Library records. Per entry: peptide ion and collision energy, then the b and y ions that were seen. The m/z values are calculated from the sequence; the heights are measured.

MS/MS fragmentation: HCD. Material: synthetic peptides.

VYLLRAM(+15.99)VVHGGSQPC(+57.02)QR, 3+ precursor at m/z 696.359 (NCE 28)
175.12;17(y1) 263.14;14(b2) 432.24;8(b7^2) 481.78;9(b8^2)
513.73;59(y9^2) 560.26;27(y4) 599.84;20(b10^2) 628.35;15(b11^2)
656.86;12(b12^2) 688.32;10(y5) 764.41;18(b14^2) 775.35;13(y6)
832.37;19(y7) 856.43;7(y15^2) 889.39;100(y8) 912.97;28(y16^2)
962.55;27(b8) 1026.45;41(y9) 1061.62;36(b9)

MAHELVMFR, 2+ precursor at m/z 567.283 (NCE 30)
175.12;10(y1) 203.08;1(b2) 322.19;4(y2) 340.14;22(b3)
453.23;10(y3) 466.24;100(y7^2) 469.19;11(b4) 501.76;21(y8^2)
552.30;18(y4) 582.27;4(b5) 665.38;41(y5) 681.34;4(b6)
794.42;66(y6) 931.48;13(y7) 1002.52;6(y8)

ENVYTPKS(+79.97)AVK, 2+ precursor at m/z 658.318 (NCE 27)
147.11;47(y1) 244.09;100(b2) 246.18;11(y2) 317.22;12(y3)
343.16;70(b3) 487.24;11(y8^2) 506.22;16(b4) 536.78;15(y9^2)
593.80;14(y10^2) 607.27;23(b5) 709.36;61(y6) 810.41;57(y7)
973.48;74(y8) 1072.54;29(y9) 1169.52;9(b10)

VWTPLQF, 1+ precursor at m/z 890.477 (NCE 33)
166.09;4(y1) 286.15;35(b2) 294.14;80(y2) 387.20;16(b3)
407.23;14(y3) 504.28;100(y4) 597.34;3(b5) 605.33;31(y5)
725.40;5(b6)

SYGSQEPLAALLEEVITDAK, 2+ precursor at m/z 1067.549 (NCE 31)
147.11;8(y1) 218.15;29(y2) 251.10;37(b2) 308.12;32(b3)
333.18;18(y3) 395.16;12(b4) 434.22;55(y4) 523.21;7(b5)
547.31;45(y5) 646.38;27(y6) 652.26;14(b6) 741.92;9(y14^2)
749.31;1(b7) 775.42;24(y7) 862.39;2(b8) 904.46;32(y8)
933.43;4(b9) 1004.47;2(b10) 1017.55;40(y9) 1117.55;2(b11)
1130.63;38(y10) 1201.67;50(y11) 1272.70;35(y12) 1385.79;10(y13)
1482.84;100(y14) 1611.88;14(y15)

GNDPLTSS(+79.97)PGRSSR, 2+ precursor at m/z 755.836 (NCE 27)
175.12;3(y1) 262.15;2(y2) 287.10;2(b3) 349.18;8(y3)
384.15;2(b4) 497.24;3(b5) 505.28;1(y4) 507.72;4(y9^2)
598.28;5(b6) 612.79;100(y11^2) 659.36;34(y6) 670.30;7(y12^2)
685.32;3(b7) 826.36;5(y7) 852.31;2(b8) 913.39;5(y8)
1014.44;4(y9) 1127.52;1(y10) 1162.49;4(b11) 1224.57;2(y11)

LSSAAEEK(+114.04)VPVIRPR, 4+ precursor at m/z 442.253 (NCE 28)
201.12;16(b2) 272.17;1(y2) 360.23;2(y8^3) 369.24;35(y6^2)
403.25;5(y9^3) 418.78;27(y7^2) 430.23;1(b5) 446.26;3(y10^3)
469.94;29(y11^3) 493.62;25(y12^3) 522.63;31(y13^3) 539.85;33(y8^2)
541.36;1(y4) 551.64;39(y14^3) 604.37;60(y9^2) 668.89;86(y10^2)
704.41;100(y11^2) 737.48;6(y6) 739.93;45(y12^2) 783.44;5(y13^2)

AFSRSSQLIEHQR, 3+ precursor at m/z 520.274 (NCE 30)
175.12;15(y1) 219.11;8(b2) 220.62;12(y3^2) 285.14;5(y4^2)
303.18;14(y2) 341.69;15(y5^2) 382.69;14(b7^2) 398.23;7(y6^2)
439.23;9(b8^2) 440.24;43(y3) 462.25;2(b4) 569.28;100(y4)
627.34;4(y10^2) 628.82;4(b11^2) 636.31;8(b6) 670.86;41(y11^2)
682.36;50(y5) 692.85;3(b12^2) 744.39;17(y12^2) 764.37;58(b7)
795.45;16(y6) 877.45;48(b8) 990.54;6(b9) 1119.58;5(b10)

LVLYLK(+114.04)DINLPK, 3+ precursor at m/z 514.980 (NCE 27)
147.11;3(y1) 213.16;52(b2) 244.17;41(y2) 326.24;8(b3)
357.25;6(y3) 471.27;23(y7^2) 489.31;5(b4) 527.82;47(y8^2)
584.38;11(y5) 602.39;2(b5) 609.35;49(y9^2) 665.89;100(y10^2)
699.40;34(y6) 715.42;14(y11^2) 941.54;22(y7) 959.56;2(b7)
1054.63;18(y8) 1186.68;2(b9) 1217.69;4(y9)

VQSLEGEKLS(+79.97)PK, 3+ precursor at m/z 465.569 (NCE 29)
147.11;20(y1) 228.13;44(b2) 244.17;73(y2) 315.17;5(b3)
411.16;15(y3) 419.71;15(y7^2) 484.23;24(y8^2) 524.25;6(y4)
540.77;14(y9^2) 584.29;100(y10^2) 648.32;15(y11^2) 652.34;17(y5)
838.41;41(y7) 967.45;22(y8) 1080.53;5(y9)

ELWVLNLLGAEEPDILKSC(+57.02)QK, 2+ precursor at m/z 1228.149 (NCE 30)
147.11;8(y1) 243.13;11(b2) 429.21;92(b3) 435.20;21(y3)
522.23;52(y4) 528.28;65(b4) 641.37;26(b5) 650.33;42(y5)
755.41;22(b6) 763.41;31(y6) 868.49;60(b7) 876.50;27(y7)
981.58;18(b8) 1088.58;88(y9) 1217.62;29(y10) 1346.66;34(y11)
1417.70;25(y12) 1474.72;100(y13) 1587.80;30(y14) 1700.89;8(y15)

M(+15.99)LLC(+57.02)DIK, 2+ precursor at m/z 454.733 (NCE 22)
147.11;29(y1) 260.20;37(y2) 261.13;33(b2) 324.67;5(y5^2)
374.21;24(b3) 375.22;9(y3) 534.24;1(b4) 535.25;50(y4)
648.34;100(y5) 649.27;11(b5) 761.42;15(y6) 762.35;4(b6)

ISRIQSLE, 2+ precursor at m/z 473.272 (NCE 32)
148.06;61(y1) 201.12;13(b2) 261.14;14(y2) 299.69;6(b5^2)
343.20;10(b6^2) 348.18;1(y3) 357.22;14(b3) 470.31;8(b4)
598.37;34(b5) 685.40;100(b6) 745.42;7(y6) 798.48;30(b7)
832.45;32(y7)